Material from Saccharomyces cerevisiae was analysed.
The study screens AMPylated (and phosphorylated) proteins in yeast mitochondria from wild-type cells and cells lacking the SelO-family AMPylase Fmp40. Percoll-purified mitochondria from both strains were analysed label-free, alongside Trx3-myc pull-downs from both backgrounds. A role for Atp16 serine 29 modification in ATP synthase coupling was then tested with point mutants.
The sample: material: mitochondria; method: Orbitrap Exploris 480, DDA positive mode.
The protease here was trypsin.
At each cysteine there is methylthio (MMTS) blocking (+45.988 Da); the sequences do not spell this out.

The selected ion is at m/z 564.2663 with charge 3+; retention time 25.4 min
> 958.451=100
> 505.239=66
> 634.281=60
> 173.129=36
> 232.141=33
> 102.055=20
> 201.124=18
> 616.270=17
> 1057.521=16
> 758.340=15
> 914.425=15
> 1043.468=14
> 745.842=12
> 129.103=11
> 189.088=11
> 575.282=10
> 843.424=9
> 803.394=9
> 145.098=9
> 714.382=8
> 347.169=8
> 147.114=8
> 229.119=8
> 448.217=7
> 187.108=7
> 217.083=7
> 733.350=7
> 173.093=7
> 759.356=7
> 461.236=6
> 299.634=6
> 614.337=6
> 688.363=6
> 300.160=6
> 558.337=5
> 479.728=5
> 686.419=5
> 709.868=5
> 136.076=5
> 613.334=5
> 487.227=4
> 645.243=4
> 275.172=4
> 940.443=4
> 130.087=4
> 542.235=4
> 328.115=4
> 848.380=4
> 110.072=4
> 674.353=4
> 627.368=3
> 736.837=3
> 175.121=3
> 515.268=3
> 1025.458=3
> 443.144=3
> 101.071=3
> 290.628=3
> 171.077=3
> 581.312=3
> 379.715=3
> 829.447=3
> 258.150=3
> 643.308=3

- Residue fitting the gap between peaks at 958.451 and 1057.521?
  Gap of 99.070 observed, consistent with residue mass 99.068 for valine (V).

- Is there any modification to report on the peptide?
  None to report.

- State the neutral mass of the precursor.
  Take the m/z, subtract 1.00728, multiply what remains by 3, and you get 1689.777 Da.

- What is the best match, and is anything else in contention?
  SLLRDEEDVEGTDGR
Certainty: confident

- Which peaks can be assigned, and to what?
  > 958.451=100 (b8)
> 505.239=66 (y5)
> 634.281=60 (y6)
> 173.129=36 (a2)
> 232.141=33 (y2)
> 102.055=20 (imm E)
> 201.124=18 (b2)
> 616.270=17 (y6-H2O)
> 1057.521=16 (b9)
> 758.340=15 (unassigned)
> 914.425=15 (unassigned)
> 1043.468=14 (unassigned)
> 745.842=12 (y13++)
> 129.103=11 (unassigned)
> 189.088=11 (internal-TD-CO)
> 575.282=10 (unassigned)
> 843.424=9 (b7)
> 803.394=9 (unassigned)
> 145.098=9 (unassigned)
> 714.382=8 (b6)
> 347.169=8 (y3)
> 147.114=8 (unassigned)
> 229.119=8 (internal-VE)
> 448.217=7 (y4)
> 187.108=7 (unassigned)
> 217.083=7 (internal-TD)
> 733.350=7 (y7)
> 173.093=7 (unassigned)
> 759.356=7 (unassigned)
> 461.236=6 (unassigned)
> 299.634=6 (unassigned)
> 614.337=6 (unassigned)
> 688.363=6 (unassigned)
> 300.160=6 (unassigned)
> 558.337=5 (unassigned)
> 479.728=5 (b8++)
> 686.419=5 (unassigned)
> 709.868=5 (unassigned)
> 136.076=5 (unassigned)
> 613.334=5 (unassigned)
> 487.227=4 (y5-H2O)
> 645.243=4 (unassigned)
> 275.172=4 (unassigned)
> 940.443=4 (b8-H2O)
> 130.087=4 (unassigned)
> 542.235=4 (unassigned)
> 328.115=4 (unassigned)
> 848.380=4 (y8)
> 110.072=4 (unassigned)
> 674.353=4 (unassigned)
> 627.368=3 (unassigned)
> 736.837=3 (y13-H2O++)
> 175.121=3 (y1)
> 515.268=3 (unassigned)
> 1025.458=3 (unassigned)
> 443.144=3 (unassigned)
> 101.071=3 (unassigned)
> 290.628=3 (unassigned)
> 171.077=3 (unassigned)
> 581.312=3 (unassigned)
> 379.715=3 (unassigned)
> 829.447=3 (unassigned)
> 258.150=3 (unassigned)
> 643.308=3 (unassigned)

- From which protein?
  Probable ATP-dependent permease (ADP1, P25371), residues 702 to 716.